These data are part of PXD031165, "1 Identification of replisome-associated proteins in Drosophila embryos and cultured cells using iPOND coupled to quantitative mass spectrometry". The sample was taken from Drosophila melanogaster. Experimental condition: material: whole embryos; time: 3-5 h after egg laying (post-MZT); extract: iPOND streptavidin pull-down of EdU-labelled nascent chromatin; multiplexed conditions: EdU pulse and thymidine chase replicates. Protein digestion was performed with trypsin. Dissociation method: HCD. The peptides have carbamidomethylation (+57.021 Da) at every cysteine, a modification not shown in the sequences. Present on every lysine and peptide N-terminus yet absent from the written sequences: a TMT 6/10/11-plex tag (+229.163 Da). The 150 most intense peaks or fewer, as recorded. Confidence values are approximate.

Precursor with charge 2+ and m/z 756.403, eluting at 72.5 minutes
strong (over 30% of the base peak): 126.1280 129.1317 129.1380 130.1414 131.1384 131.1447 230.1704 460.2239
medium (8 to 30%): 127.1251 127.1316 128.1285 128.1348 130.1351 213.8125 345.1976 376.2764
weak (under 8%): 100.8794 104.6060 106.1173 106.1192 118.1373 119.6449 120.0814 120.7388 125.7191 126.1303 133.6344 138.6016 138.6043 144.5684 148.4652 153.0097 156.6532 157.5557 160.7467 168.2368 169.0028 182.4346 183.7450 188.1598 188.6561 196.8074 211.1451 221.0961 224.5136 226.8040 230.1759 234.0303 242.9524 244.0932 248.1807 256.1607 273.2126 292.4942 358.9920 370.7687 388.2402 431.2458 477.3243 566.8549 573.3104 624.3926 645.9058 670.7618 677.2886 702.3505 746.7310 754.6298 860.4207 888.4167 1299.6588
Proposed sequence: DDLEGEFTK - confident
PTMs: only the fixed ones | Molecular formula: C61[13C]8H108N12[15N]2O23 | Calculated monoisotopic mass: 1510.7921 Da | Share of listed intensity explained: 72% | Backbone bonds with an ion: 7 of 8 | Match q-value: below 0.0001 | Protein's organism: Drosophila melanogaster | Precursor neutral mass: 1510.791 Da
Explained peaks: 120.08 -> imm F; 126.13 -> tag reporter; 126.13 -> tag reporter; 127.13 -> tag reporter; 127.13 -> tag reporter; 128.13 -> tag reporter; 128.13 -> tag reporter; 129.13 -> tag reporter; 129.14 -> tag reporter; 130.14 -> tag reporter; 130.14 -> tag reporter; 131.14 -> tag reporter; 131.14 -> tag reporter; 230.17 -> intact tag; 345.20 -> b1; 376.28 -> y1; 460.22 -> b2; 477.32 -> y2; 573.31 -> b3; 624.39 -> y3; 702.35 -> b4; 860.42 -> a6; 888.42 -> b6